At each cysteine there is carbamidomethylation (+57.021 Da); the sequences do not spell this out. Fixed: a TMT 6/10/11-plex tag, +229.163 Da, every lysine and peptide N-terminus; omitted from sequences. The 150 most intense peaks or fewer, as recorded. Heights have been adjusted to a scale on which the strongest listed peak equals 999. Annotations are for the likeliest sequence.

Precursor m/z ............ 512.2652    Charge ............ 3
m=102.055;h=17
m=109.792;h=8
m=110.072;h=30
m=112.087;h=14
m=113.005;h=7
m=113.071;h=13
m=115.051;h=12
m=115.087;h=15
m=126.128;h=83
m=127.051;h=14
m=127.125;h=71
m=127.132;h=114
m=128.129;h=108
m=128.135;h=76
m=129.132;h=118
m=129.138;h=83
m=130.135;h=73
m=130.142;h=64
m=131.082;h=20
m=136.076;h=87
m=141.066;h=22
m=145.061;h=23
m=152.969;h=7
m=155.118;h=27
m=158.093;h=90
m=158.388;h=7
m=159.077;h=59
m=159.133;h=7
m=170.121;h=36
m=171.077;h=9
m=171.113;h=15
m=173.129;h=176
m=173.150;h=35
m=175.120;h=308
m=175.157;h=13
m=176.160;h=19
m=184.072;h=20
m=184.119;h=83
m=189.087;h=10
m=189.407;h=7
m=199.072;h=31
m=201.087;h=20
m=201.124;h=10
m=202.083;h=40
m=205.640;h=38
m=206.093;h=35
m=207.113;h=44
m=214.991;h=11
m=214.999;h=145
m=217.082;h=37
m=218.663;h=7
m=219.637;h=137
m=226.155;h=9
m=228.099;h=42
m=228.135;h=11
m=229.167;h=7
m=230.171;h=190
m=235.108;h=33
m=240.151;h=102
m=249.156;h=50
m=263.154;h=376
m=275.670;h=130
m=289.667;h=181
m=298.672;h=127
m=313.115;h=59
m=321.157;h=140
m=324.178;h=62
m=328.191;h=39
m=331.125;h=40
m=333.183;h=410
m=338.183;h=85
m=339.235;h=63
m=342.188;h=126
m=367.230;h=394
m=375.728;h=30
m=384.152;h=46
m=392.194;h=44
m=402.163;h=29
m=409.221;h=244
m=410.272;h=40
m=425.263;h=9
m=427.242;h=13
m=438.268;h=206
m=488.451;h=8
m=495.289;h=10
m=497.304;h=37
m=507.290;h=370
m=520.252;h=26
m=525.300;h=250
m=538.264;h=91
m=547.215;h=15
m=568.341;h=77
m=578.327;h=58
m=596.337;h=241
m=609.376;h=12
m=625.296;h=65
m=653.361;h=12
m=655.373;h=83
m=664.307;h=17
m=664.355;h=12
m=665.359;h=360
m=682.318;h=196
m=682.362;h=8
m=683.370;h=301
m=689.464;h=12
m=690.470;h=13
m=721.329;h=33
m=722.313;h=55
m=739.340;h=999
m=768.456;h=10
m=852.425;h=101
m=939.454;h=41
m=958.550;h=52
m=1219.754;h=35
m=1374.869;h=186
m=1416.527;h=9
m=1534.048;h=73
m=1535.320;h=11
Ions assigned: y1 175.12, y2 338.18, y3 409.22, y4 538.26, y5 625.30, y6 682.32, y7 739.34, y8 852.43, y9 939.45, b1 367.23, b1^2 184.12, b2 438.27, b2^2 219.64, b3 525.30, b3^2 263.15, b4 596.34, b4^2 298.67, b5 683.37, b5^2 342.19, b7^2 427.24, y1-NH3 158.09, y2-NH3 321.16, y3-NH3 392.19, y4-H2O 520.25, y6-H2O 664.31, y7-H2O 721.33, y7-NH3 722.31, b3-H2O 507.29, b4-H2O 578.33, b4-H2O^2 289.67, b5-H2O 665.36, b5-H2O^2 333.18, a1 339.24, a2 410.27, a3 497.30, a4 568.34, a5 655.37, internal GG 115.05, internal GS-H2O 127.05, internal AS-CO 131.08, internal AS-H2O 141.07, internal GS 145.06, internal AS 159.08, internal IG 171.11, internal SI-CO 173.13, internal GGS-H2O 184.07, internal SE-CO 189.09, internal SE-H2O 199.07, internal EA 201.09, internal SI 201.12, internal GGS 202.08, internal AY-CO 207.11, internal SE 217.08, internal IGG 228.14, internal AY 235.11, internal GGSE 331.13, E immonium 102.06, H immonium 110.07, R-NH3 immonium 112.09, Y immonium 136.08, whole tag 230.17, reporter ion 126.13, reporter ion 127.13, reporter ion 127.13, reporter ion 128.13, reporter ion 128.14, reporter ion 129.13, reporter ion 129.14, reporter ion 130.14, reporter ion 130.14
Candidate sequences:
1. HASASIGGSEAYR, very strong, 99%
Modifications: only the fixed ones | Elemental formula: C62[13C]4H104N19[15N]O22 | Calculated monoisotopic mass: 1533.7739 Da | Intensity explained: 84% | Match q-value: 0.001 | Protein: Peptide chain release factor 1-like, mitochondrial (MTRF1L, Q9UGC7) | Residues: 179-191

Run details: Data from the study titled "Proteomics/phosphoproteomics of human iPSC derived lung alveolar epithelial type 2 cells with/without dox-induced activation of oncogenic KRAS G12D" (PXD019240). Species of origin: Homo sapiens. The sample: strain: iPSC line with NKX2-1 GFP and SFTPC tdTomato reporters; material: iPSC-derived alveolar epithelial type 2 cells; genotype: doxycycline-inducible KRAS G12D in AAVS1; extract: whole proteome; tmt mix: doxycycline vs vehicle. Cleavage enzyme: trypsin. The instrument used was Q Exactive HF-X. Note that fragments of known charge are reported as if singly charged.